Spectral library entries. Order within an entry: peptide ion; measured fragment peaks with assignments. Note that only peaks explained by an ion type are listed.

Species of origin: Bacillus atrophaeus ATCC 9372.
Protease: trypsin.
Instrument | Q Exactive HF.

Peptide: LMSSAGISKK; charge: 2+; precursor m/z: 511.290
84.081 40 immonium K-NH3
86.097 44 immonium L/I
104.053 9 immonium M
129.102 19 y1-H2O
147.112 4 y1
216.134 11 internal SK
217.137 98 a2
245.131 25 b2
303.129 5 internal SSAG
362.240 13 y3
389.224 8 y8++
454.746 13 y9++
502.280 7 precursor-H2O++
532.343 11 y5
603.381 11 y6
690.412 18 y7
759.431 6 y8-H2O
777.445 100 y8
908.481 17 y9
Assignment confidence: very strong, 99%

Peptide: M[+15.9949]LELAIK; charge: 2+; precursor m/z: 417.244
84.045 7 immonium E-H2O
84.081 100 immonium K-NH3
86.097 60 immonium L/I
102.055 8 immonium E
129.102 62 y1-H2O
130.086 33 y1-NH3
147.112 60 y1
197.128 5 b2-CH4SO
233.131 42 a2
260.196 19 y2
261.127 9 b2
314.169 10 internal ELA
326.168 4 b3-CH4SO
331.234 16 y3
385.244 93 precursor-CH4SO++
390.171 10 b3
408.729 10 precursor-NH3++
439.252 7 b4-CH4SO
444.317 17 y4
510.293 23 b5-CH4SO
555.355 5 y5-H2O
573.361 26 y5
623.378 5 b6-CH4SO
686.441 6 y6
Assignment confidence: very strong, 99%

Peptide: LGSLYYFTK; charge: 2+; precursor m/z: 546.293
84.081 14 immonium K-NH3
86.097 100 immonium L/I
120.080 9 immonium F
129.102 16 y1-H2O
136.075 11 immonium Y
143.118 10 a2
147.113 7 y1
171.112 19 b2
173.128 10 internal SL-CO
201.122 10 internal SL
240.132 7 b3-H2O
248.160 9 y2
258.144 7 b3
327.131 5 internal YY
395.226 10 y3
558.289 12 y4
721.347 17 y5
834.437 5 y6
921.464 9 y7
978.491 13 y8
Assignment confidence: very strong, 99%

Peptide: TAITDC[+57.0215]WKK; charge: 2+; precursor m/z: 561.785
84.081 30 immonium K-NH3
86.097 100 immonium L/I
129.102 35 y1-H2O
130.086 18 y1-NH3
145.097 48 a2
147.112 30 y1
173.092 52 b2
419.200 9 y6++
475.737 15 y7++
621.307 23 y4
736.344 17 y5
837.394 58 y6
950.470 27 y7
Assignment confidence: very strong, 99%